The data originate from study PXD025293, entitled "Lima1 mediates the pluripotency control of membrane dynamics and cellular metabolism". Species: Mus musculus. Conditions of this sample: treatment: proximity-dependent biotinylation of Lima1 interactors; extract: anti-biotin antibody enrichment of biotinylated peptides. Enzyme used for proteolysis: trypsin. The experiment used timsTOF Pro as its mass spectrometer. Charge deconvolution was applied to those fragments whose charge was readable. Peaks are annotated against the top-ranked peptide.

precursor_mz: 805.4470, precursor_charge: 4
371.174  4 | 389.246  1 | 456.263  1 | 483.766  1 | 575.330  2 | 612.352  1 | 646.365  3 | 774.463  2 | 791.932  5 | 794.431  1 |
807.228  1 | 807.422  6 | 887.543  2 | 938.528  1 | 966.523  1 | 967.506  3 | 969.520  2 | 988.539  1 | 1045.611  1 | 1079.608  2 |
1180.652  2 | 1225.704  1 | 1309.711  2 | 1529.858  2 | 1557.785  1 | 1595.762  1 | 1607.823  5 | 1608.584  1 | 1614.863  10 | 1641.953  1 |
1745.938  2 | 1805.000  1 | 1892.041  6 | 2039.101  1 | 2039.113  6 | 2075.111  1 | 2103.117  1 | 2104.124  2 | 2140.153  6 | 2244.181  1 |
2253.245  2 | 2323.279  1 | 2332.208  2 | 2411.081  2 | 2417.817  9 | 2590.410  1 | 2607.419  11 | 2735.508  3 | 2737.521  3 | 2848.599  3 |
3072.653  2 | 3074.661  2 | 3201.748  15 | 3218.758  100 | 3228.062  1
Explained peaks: 966.523 [y8] | 483.766 [y8^2] | 1079.608 [y9 +I] | 967.506 [y17^2] | 2848.599 [y26] | 2140.153 [b20] | 2253.245 [b21 +I] | 3072.653 [y28-H2O]
Rank 1: KEIGAKVALVEFANNLNQSLIPQQIPNNR (0.60); or something unlisted (0.40)